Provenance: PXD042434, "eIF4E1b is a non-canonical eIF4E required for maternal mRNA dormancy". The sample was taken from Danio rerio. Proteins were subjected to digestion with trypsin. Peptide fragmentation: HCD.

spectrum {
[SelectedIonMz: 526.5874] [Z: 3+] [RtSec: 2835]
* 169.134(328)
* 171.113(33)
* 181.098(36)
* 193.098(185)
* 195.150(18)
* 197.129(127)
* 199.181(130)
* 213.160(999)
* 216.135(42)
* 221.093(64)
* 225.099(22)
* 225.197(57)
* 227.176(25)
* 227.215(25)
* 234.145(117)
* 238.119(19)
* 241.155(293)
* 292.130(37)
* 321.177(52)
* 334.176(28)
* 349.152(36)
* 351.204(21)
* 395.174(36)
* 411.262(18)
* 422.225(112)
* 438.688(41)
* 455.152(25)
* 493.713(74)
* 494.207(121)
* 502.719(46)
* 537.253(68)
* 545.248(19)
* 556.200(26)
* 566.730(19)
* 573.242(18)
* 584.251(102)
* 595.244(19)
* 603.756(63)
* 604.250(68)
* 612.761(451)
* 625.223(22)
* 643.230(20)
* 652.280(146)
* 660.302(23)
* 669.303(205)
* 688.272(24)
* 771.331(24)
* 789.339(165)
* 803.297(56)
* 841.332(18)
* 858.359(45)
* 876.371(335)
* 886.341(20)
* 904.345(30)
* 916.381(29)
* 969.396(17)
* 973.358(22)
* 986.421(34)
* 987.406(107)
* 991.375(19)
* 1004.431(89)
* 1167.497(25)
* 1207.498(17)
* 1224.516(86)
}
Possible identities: {"(+26.02)-TLIGYQSHDDTSSK": "more likely than not"}
Precursor neutral mass: 1576.740 Da
Labelled peaks: 213.16 a2; 612.76 y11²⁺; 876.37 y8; 241.16 b2; 669.30 y12²⁺; 193.10 GY-CO internal; 789.34 y7; 652.28 y6; 199.18 LI-CO internal; 494.21 y9-NH3²⁺; 234.15 y2; 422.23 y4; 987.41 y9-NH3; 584.25 y10²⁺; 1004.43 y9; 1224.52 y11; 493.71 y9-H2O²⁺; 537.25 y5; 604.25 y11-NH3²⁺; 221.09 GY internal; 603.76 y11-H2O²⁺; 321.18 y3; 502.72 y9²⁺; 858.36 y8-H2O; 216.14 y2-H2O; 438.69 y8²⁺; 292.13 YQ internal; 395.17 y7²⁺; 349.15 GYQ internal; 986.42 y9-H2O; 171.11 IG internal; 334.18 IGY internal; 455.15 SHDD internal; 227.18 LI internal; 1167.50 y10; 771.33 y7-H2O; 660.30 y12-H2O²⁺; 225.10 SH internal; 411.26 b4; 1207.50 y11-NH3